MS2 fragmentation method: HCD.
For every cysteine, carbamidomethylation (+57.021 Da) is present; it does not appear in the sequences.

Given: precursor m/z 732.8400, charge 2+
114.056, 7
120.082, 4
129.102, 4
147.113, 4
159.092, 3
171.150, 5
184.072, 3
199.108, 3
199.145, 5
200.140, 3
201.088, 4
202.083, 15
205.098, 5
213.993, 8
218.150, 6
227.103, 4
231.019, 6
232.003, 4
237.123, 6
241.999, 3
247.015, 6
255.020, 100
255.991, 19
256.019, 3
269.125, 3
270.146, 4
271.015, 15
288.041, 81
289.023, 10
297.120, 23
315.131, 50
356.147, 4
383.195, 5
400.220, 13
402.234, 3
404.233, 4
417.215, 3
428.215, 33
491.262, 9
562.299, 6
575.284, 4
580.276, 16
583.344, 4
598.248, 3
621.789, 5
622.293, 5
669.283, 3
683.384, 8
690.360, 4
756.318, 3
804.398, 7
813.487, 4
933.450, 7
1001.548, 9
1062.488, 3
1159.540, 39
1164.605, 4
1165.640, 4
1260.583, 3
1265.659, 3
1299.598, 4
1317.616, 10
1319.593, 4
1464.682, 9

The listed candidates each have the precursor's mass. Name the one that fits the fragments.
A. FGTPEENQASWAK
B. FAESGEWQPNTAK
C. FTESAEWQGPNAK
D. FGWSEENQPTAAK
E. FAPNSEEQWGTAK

A, i.e. FGTPEENQASWAK.

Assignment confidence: 99%
What each peak is: 120.082 is F immonium | 129.102 is y1-H2O | 147.113 is y1 | 159.092 is W immonium | 200.140 is y2-H2O | 205.098 is b2 | 218.150 is y2 | 356.147 is internal PEE | 404.233 is y3 | 491.262 is y4 | 562.299 is y5 | 580.276 is y10(2+) | 598.248 is internal PEENQ | 621.789 is y11-H2O(2+) | 622.293 is y11-NH3(2+) | 669.283 is internal PEENQA | 690.360 is y6 | 804.398 is y7 | 933.450 is y8 | 1062.488 is y9 | 1159.540 is y10 | 1260.583 is y11 | 1299.598 is y12-H2O | 1317.616 is y12 | 1464.682 is precursor